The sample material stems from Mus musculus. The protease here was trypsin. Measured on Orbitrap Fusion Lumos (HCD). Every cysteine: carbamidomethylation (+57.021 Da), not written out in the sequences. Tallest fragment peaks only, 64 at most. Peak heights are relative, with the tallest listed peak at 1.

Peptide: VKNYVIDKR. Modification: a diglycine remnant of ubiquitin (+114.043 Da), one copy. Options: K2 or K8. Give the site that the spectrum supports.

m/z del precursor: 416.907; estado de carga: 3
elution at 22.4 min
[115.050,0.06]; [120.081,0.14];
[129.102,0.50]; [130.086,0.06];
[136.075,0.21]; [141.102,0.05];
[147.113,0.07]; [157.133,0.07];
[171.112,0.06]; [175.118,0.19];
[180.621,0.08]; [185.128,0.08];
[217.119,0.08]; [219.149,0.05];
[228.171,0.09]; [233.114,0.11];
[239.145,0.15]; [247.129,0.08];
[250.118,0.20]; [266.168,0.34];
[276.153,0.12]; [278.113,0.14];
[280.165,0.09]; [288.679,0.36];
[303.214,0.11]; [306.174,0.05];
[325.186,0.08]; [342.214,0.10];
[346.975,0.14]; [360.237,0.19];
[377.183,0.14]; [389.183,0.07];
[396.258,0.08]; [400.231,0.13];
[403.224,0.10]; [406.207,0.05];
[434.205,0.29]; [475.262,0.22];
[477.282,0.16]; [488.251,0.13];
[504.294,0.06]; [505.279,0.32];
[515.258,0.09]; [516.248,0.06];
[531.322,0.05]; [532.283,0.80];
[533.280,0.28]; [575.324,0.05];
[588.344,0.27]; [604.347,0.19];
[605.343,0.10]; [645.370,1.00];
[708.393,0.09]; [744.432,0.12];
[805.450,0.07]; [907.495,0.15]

K8 bears the modification, and the peptide is VKNYVIDK(+114.04)R. Supporting ion data: b_4+ at 505.279, y_3+ at 532.283 and y_4+ at 645.370. Fit: K8, not K2.

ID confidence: 99%
What each peak is: 645.370: y_4+, 532.283: y_3+, 505.279: b_4+, 136.075: immonium Y, 604.347: b_5+, 175.118: y_1+, 477.282: a_4+, 907.495: y_6+, 377.183: internal NYV, 488.251: b_4-NH3+, 400.231: y_2-NH3+, 744.432: y_5+, 342.214: b_3+, 515.258: y_3-NH3+, 228.171: b_2+, 325.186: b_3-NH3+, 575.324: y_8++, 406.207: internal KNY